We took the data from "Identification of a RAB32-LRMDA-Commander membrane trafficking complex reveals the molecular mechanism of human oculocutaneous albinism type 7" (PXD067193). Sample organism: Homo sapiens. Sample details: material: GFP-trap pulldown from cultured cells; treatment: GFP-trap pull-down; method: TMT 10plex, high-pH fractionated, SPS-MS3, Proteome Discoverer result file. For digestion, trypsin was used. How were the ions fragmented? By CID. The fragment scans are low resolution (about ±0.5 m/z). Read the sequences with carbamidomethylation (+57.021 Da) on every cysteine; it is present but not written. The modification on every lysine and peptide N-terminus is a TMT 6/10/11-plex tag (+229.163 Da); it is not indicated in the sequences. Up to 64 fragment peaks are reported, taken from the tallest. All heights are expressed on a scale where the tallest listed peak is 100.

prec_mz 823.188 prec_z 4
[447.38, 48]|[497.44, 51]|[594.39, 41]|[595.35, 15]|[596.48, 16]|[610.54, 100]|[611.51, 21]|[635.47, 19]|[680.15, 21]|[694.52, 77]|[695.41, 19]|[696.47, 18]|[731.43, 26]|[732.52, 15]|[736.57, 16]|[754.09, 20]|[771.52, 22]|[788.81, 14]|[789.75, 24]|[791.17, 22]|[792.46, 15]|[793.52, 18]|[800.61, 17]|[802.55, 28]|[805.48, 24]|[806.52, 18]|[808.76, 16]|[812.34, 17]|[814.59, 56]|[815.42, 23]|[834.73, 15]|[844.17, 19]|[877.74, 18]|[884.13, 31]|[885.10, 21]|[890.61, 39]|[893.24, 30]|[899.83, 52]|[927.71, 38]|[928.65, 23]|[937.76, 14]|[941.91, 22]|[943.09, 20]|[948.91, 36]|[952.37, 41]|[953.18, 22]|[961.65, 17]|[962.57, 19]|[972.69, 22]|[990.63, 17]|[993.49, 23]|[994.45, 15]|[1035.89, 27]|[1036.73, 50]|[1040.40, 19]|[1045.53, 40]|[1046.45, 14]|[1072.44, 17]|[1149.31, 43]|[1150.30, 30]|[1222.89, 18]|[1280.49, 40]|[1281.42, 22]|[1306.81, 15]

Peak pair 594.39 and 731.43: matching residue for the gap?
The spacing comes out at 137.04. That corresponds to histidine (H), residue mass 137.06.

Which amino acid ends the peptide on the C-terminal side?
K (lysine).

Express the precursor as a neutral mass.
Subtract 1.00728 from the m/z and multiply the result by 4: 3288.723 Da.

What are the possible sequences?
#1 NYKEPEPAPNSVSITGSVDDHFAK (confident)

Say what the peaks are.
447.38 y2, 497.44 b4 2+, 594.39 y3, 595.35 y3 13C, 610.54 b6 2+, 694.52 b8 2+, 731.43 y4, 732.52 y4 13C, 884.13 b12-H2O 2+, 893.24 b12 2+, 899.83 b21 3+, 927.71 b13-H2O 2+, 948.91 b22 3+, 952.37 y16 2+, 961.65 y6, 993.49 b4, 994.45 b4 13C, 1035.89 y18 2+, 1072.44 b16 2+ or b5-H2O, 1149.31 y20 2+, 1222.89 b19 2+, 1280.49 b20 2+

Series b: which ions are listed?
b4, b6, b8, b12, b19, b20, b21 and b22.

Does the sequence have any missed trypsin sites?
1 found, after K3.

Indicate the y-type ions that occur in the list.
y2, y3, y4, y6, y16, y18 and y20.

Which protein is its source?
Transcription cofactor vestigial-like protein 4 (VGLL4, Q14135), residues 220 to 243.